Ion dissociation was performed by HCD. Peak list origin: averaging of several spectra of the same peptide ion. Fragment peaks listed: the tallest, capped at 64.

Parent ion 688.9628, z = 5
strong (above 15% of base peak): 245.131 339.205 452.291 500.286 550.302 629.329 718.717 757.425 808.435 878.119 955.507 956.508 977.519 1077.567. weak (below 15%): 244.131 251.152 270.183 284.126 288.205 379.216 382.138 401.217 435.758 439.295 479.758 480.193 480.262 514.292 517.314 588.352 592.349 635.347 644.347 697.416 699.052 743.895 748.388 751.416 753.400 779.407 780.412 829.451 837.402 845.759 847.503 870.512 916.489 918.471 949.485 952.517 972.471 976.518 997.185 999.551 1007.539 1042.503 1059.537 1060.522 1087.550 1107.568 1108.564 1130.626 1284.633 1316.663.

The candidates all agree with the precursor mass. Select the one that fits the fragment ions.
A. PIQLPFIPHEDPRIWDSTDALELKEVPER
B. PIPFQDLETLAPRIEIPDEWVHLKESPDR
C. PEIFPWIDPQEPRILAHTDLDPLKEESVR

Option: A; peptide: PIQLPFIPHEDPRIWDSTDALELKEVPER.

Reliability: very strong, 99%
What each peak is:
* 718.717 = y18 3+
* 339.205 = b3
* 878.119 = y22 3+
* 629.329 = y5
* 1077.567 = y18 2+
* 757.425 = y6
* 245.131 = internal PF
* 452.291 = b4
* 500.286 = y4
* 401.217 = y3
* 870.512 = y7
* 514.292 = b13 3+
* 999.551 = y8
* 644.347 = b11 2+
* 997.185 = y25 3+
* 435.758 = y7 2+
* 1316.663 = y22 2+
* 592.349 = y10 2+
* 379.216 = y6 2+
* 845.759 = y21 3+
* 743.895 = y13 2+
* 382.138 = internal HED
* 635.347 = b11-H2O 2+